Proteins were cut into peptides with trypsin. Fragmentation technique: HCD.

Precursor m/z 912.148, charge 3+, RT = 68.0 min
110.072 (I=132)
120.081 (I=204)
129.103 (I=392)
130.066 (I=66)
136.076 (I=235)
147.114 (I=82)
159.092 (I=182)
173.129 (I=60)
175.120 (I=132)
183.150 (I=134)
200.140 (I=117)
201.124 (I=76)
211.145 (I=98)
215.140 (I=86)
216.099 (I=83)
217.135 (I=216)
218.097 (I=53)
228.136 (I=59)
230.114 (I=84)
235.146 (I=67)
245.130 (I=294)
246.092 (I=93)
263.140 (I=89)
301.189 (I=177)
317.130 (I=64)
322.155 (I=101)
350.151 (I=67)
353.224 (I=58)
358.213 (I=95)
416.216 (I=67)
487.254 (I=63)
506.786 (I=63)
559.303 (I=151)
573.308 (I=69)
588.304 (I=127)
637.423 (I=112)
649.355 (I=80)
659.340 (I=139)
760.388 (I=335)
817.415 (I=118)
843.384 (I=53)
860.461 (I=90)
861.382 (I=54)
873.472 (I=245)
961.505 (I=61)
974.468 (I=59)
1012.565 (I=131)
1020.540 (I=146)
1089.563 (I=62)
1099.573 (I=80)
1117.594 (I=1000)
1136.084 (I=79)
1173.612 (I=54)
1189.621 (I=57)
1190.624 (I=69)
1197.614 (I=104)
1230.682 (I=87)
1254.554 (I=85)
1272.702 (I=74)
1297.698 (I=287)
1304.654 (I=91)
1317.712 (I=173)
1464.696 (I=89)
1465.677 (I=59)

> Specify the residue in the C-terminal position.
Lysine (K).

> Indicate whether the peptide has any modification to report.
The answer is no.

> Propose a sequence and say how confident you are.
AKMELSSLTQTNISLPFITATADGPK
Probability: 99%

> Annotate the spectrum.
120.081 (immonium F), 129.103 (y1-H2O), 147.114 (y1), 173.129 (LS-CO internal), 183.150 (LP-CO internal), 200.140 (b2), 201.124 (LS internal), 211.145 (LP internal), 215.140 (LT internal), 216.099 (TN internal), 217.135 (PF-CO internal), 228.136 (NI internal), 230.114 (TQ internal), 245.130 (PF internal), 301.189 (y3), 358.213 (LPF internal), 416.216 (y4), 487.254 (y5), 559.303 (y11++), 573.308 (b5), 588.304 (y6), 659.340 (y7), 760.388 (y8), 860.461 (b8), 873.472 (y9), 961.505 (b9), 1020.540 (y10), 1089.563 (b10), 1117.594 (y11), 1190.624 (b11), 1230.682 (y12), 1304.654 (b12), 1317.712 (y13)

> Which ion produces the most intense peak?
The peak at m/z 1117.594 is the ion y11, which here means the last 11 residues (PFITATADGPK), charge 1+.

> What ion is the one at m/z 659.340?
The signal at m/z 659.340 corresponds to y7, namely the last 7 residues (ATADGPK), charge 1+.

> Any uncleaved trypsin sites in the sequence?
It contains 1, located after K2.